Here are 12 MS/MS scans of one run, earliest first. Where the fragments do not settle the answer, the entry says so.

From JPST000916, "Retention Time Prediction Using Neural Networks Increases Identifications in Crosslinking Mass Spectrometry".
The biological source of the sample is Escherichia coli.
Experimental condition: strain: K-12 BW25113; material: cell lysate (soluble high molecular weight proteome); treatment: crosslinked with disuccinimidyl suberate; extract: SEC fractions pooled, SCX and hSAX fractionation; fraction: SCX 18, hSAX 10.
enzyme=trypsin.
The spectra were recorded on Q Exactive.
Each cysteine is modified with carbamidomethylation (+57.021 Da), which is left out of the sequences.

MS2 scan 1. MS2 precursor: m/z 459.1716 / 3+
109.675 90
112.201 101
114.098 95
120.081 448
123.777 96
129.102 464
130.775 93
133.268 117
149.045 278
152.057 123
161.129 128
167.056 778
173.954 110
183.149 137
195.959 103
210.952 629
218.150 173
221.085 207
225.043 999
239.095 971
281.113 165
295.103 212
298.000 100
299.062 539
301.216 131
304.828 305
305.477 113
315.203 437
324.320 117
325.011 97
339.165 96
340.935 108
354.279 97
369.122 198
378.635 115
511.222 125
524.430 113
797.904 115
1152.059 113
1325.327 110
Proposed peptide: none found
Measured neutral mass: 1374.493 Da

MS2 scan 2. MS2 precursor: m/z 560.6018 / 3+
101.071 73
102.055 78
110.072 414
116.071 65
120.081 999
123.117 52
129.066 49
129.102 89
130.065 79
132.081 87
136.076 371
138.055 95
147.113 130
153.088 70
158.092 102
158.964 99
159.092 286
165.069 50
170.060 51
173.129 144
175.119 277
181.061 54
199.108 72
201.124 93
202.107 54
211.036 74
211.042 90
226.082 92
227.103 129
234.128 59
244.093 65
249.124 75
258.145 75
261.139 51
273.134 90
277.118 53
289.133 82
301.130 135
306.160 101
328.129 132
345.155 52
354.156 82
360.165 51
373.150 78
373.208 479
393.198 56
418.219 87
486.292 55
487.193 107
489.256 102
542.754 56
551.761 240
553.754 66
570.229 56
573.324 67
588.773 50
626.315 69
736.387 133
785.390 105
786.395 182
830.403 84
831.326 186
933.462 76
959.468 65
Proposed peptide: HYADTQDLYSLPEK
Estimated probability: 99%
Formula: C75H110N18O26
Precursor error: -0.2 ppm
Matched intensity: 33%
Protein match: Lipopolysaccharide glucosyltransferase WaaG (waaG, P25740)
Measured neutral mass: 1678.784 Da
Annotation:
101.07	imm(Q)
102.06	imm(E)
110.07	imm(H)
129.10	y1-H2O
136.08	imm(Y)
147.11	y1
258.15	y2-H2O
273.13	a2
301.13	b2
354.16	b3-H2O
373.21	y3
486.29	y4
487.19	b4
570.23	b5-H2O
573.32	y5
736.39	y6
831.33	b7

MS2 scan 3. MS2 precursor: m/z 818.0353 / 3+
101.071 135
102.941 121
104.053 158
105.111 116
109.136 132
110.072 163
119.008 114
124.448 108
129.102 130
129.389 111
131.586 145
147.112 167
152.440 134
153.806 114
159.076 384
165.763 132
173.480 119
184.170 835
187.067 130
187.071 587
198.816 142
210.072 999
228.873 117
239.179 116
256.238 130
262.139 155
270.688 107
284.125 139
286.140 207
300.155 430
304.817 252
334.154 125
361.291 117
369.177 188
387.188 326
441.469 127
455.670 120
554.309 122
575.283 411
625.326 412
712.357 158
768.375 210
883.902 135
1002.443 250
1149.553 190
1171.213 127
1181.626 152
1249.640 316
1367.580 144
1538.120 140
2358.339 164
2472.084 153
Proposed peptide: DALMQEYDDKWHQNGLVM[Oxidation]DK
Estimated probability: 35%
Lower-ranked matches: DALM[Oxidation]QEYDDKWHQNGLVMDK (20%)
These differ only in where the modification sits.
Measured neutral mass: 2451.084 Da
Annotation for the first candidate:
101.07	imm(Q)
104.05	imm(M)
110.07	imm(H)
129.10	y1-H2O
147.11	y1
159.08	a2
187.07	b2
262.14	y2
300.16	b3
1002.44	y16-H2O++

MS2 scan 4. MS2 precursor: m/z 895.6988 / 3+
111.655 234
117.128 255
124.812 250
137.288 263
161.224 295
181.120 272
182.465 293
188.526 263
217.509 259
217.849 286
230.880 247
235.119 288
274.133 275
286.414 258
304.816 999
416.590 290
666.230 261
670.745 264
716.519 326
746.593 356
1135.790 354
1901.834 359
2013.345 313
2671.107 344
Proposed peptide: no reliable match
Measured neutral mass: 2684.075 Da

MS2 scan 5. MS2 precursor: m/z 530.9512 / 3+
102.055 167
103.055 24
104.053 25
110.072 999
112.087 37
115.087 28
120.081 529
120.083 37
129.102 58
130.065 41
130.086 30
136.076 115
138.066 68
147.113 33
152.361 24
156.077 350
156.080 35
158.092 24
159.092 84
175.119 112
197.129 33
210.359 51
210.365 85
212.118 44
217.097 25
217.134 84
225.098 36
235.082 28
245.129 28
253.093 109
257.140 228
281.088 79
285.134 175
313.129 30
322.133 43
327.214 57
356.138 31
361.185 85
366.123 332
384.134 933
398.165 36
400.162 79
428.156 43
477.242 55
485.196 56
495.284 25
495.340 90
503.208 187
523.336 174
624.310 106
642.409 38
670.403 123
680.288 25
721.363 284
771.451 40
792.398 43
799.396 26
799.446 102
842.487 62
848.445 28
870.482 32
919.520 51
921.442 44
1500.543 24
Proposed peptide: unassigned
Measured neutral mass: 1589.832 Da

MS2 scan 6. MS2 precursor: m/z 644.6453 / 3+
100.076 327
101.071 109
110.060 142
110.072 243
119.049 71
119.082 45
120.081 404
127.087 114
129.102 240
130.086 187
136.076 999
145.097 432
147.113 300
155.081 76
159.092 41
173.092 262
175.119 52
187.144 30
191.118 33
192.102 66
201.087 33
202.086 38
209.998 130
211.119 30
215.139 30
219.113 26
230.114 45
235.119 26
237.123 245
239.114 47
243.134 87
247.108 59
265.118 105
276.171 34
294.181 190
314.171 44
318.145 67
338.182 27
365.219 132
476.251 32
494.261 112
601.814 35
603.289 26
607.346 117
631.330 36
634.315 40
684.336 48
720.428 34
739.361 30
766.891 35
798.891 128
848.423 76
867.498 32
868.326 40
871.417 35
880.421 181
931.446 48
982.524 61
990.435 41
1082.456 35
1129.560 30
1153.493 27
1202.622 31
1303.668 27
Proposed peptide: ATYTQTHM[Oxidation]DFIIEAFK
Estimated probability: 99%
Formula: C88H130N20O27S
Precursor error: +0.3 ppm
Matched intensity: 79%
Protein match: Tryptophanase (tnaA, Q8XB34)
Measured neutral mass: 1930.914 Da
Annotation:
101.07	imm(Q)
110.07	imm(H)
120.08	imm(F)
129.10	y1-H2O
130.09	y1-NH3
136.08	imm(Y)
145.10	a2
147.11	y1
155.08	b2-H2O
173.09	b2
191.12	AF-CO internal
201.09	EA internal
211.12	TH-CO internal
215.14	IE-CO internal
219.11	AF internal
230.11	TQ internal
237.12	TY-CO internal
239.11	TH internal
243.13	IE internal
247.11	TY-H2O internal
265.12	TY internal
276.17	y2-H2O
294.18	y2
314.17	IEA internal
318.15	b3-H2O
365.22	y3
476.25	y4-H2O
494.26	y4
607.35	y5
684.34	y11++
720.43	y6
739.36	y12-H2O++
766.89	y13-CH4SO++
798.89	y13++
848.42	y14-CH4SO++
867.50	y7
871.42	y14-H2O++
880.42	y14++
982.52	y8
1129.56	y9
1202.62	y10-CH4SO
1303.67	y11-CH4SO

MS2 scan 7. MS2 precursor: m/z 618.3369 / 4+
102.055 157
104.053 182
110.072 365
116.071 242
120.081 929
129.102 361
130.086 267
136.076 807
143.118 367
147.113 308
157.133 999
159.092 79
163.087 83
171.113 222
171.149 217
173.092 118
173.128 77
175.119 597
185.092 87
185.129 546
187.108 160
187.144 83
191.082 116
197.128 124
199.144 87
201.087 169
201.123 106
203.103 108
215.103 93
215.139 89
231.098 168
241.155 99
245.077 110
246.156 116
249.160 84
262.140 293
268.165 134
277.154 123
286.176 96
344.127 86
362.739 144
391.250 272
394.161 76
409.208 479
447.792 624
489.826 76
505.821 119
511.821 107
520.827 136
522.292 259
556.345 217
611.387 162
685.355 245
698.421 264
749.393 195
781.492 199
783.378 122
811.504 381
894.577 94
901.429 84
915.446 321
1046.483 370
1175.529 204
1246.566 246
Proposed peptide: no confident match
Measured neutral mass: 2469.318 Da

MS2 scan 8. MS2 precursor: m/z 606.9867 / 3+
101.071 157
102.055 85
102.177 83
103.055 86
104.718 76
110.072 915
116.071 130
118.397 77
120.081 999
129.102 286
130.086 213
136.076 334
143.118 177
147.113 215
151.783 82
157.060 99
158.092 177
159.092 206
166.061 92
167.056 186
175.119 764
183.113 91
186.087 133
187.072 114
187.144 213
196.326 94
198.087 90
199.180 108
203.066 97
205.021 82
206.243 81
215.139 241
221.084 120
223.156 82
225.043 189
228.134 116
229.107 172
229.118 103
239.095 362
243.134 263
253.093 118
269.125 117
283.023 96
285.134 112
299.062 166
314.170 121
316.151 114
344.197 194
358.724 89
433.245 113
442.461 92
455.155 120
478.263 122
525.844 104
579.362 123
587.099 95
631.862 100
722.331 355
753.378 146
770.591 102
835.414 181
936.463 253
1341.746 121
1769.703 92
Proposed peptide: SDILNAVGITLDETTTR
Estimated probability: 90%
Formula: C76H131N21O30
Precursor error: +0.7 ppm
Matched intensity: 20%
Protein match: Glycine dehydrogenase (decarboxylating) (gcvP, Q8XD33)
Measured neutral mass: 1817.938 Da
Annotation:
102.06	imm(E)
158.09	y1-NH3
175.12	y1
203.07	b2
316.15	b3
478.26	y4
722.33	y6
753.38	b8-NH3
835.41	y7
936.46	y8

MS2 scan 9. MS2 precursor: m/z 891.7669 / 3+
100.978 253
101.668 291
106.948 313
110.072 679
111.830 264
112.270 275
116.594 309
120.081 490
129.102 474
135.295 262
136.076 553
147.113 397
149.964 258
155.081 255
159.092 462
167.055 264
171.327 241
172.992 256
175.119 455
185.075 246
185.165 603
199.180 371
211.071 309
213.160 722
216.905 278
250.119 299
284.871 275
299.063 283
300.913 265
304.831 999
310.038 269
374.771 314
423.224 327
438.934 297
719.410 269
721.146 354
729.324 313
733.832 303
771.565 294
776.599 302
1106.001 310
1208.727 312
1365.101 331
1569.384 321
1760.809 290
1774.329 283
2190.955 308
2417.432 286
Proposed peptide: no confident match
Measured neutral mass: 2672.279 Da

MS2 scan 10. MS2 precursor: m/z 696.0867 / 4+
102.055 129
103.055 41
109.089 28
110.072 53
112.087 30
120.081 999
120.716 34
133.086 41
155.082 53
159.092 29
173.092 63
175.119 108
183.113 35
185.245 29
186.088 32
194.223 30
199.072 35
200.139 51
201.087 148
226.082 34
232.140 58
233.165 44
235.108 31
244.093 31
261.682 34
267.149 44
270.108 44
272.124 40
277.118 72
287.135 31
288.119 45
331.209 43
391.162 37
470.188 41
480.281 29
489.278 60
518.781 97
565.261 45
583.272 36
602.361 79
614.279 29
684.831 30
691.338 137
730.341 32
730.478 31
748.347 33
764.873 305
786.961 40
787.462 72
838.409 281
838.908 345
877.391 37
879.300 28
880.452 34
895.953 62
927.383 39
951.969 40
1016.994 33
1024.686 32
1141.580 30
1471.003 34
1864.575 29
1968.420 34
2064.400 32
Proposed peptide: no confident match
Measured neutral mass: 2780.318 Da

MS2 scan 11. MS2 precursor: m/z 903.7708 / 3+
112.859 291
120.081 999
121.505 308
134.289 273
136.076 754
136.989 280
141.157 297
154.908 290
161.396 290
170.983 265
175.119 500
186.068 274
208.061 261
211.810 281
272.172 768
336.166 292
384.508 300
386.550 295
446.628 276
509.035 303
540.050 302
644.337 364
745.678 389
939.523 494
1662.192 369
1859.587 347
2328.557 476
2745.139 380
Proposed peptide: not identified
Measured neutral mass: 2708.291 Da

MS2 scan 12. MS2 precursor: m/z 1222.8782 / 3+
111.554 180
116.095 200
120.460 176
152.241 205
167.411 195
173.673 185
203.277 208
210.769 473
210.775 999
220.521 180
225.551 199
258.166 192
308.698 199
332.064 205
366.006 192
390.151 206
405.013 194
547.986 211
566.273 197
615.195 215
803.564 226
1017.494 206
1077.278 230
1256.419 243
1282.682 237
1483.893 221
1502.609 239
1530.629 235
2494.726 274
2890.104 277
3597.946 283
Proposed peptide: no peptide assigned
Measured neutral mass: 3665.613 Da